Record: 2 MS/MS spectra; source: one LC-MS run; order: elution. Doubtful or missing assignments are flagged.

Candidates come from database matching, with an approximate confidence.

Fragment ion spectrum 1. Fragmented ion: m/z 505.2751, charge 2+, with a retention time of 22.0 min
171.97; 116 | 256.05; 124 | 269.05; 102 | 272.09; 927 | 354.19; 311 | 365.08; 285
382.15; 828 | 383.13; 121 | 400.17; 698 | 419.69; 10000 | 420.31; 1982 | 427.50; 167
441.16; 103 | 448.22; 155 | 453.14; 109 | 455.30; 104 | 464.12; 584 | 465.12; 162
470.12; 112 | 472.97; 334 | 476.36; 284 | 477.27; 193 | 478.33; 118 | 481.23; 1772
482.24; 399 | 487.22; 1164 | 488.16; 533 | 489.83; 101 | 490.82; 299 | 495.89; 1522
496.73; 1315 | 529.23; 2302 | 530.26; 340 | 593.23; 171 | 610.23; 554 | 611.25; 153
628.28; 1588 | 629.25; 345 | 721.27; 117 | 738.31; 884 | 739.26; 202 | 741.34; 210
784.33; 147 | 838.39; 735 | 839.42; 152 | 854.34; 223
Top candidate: unidentified
Precursor neutral mass: 1008.536 Da

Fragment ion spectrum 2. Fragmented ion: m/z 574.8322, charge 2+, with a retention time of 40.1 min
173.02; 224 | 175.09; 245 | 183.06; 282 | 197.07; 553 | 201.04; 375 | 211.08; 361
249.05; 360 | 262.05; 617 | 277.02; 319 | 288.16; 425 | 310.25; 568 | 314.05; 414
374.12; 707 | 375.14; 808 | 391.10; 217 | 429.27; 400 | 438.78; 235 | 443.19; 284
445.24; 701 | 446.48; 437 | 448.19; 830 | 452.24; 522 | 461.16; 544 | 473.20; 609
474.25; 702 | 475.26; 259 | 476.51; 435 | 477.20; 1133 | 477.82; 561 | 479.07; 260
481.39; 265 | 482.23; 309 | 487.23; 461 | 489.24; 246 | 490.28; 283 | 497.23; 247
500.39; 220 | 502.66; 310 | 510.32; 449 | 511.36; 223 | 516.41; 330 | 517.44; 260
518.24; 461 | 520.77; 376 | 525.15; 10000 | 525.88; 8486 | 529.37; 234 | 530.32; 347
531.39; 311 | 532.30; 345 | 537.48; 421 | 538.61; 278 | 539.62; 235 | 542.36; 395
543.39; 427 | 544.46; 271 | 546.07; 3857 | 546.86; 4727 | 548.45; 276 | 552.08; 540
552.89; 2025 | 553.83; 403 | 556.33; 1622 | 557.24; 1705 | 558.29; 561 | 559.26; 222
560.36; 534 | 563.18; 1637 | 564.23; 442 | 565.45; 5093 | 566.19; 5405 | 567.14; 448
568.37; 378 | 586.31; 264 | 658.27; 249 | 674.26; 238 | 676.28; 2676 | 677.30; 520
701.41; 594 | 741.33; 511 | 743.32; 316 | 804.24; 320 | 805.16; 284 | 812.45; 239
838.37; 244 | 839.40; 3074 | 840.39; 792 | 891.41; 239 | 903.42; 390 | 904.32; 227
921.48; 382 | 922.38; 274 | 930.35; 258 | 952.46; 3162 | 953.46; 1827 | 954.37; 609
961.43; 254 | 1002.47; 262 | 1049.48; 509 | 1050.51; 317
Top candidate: unidentified
Precursor neutral mass: 1147.650 Da

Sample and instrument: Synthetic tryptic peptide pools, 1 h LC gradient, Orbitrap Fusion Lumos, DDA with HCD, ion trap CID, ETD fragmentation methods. Sample details: run type: standard; material: synthetic tryptic peptide pool. How were the ions fragmented? By CID. The fragment scans are low resolution (about ±0.5 m/z). Source: synthetic peptides.